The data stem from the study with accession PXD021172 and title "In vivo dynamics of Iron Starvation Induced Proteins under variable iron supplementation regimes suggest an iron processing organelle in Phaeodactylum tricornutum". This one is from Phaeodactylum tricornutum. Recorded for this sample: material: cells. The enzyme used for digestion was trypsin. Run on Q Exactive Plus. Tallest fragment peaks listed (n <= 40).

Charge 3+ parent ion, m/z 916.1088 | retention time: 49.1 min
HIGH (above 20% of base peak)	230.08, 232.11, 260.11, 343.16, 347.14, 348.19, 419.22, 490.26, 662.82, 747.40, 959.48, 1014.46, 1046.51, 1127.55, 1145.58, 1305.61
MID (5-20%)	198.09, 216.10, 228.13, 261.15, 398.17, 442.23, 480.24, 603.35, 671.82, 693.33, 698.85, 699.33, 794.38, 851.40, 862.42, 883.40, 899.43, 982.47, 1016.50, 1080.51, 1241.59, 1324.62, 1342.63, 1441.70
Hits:
1) NDLVGH[Carbamidomethyl]TGYLNTVC[Carbamidomethyl]VSPDGSLAASGGK, probability 0.75
Neutral mass: 2745.305 Da
Annotated peaks: {"y(3)": 261.15, "y(4)": 348.19, "y(5)": 419.22, "y(6)": 490.26, "y(7)": 603.35, "y(9)": 747.40, "y(10)": 862.42, "y(11)": 959.48, "y(11)++": 480.24, "y(12)": 1046.51, "y(13)": 1145.58, "y(14)": 1305.61, "b(2)": 230.08, "b(3)": 343.16, "b(4)": 442.23, "b(6)": 693.33, "b(7)": 794.38, "b(8)": 851.40, "b(9)": 1014.46, "b(10)": 1127.55, "b(11)": 1241.59, "b(12)": 1342.63, "b(12)++": 671.82, "b(13)": 1441.70, "b(12)-H2O": 1324.62, "b(12)-H2O++": 662.82, "internal NT-H2O": 198.09, "internal NT": 216.10, "internal LN": 228.13, "internal VC[Carbamidomethyl]-CO": 232.11, "internal VC[Carbamidomethyl]": 260.11, "internal C[Carbamidomethyl]VS": 347.14}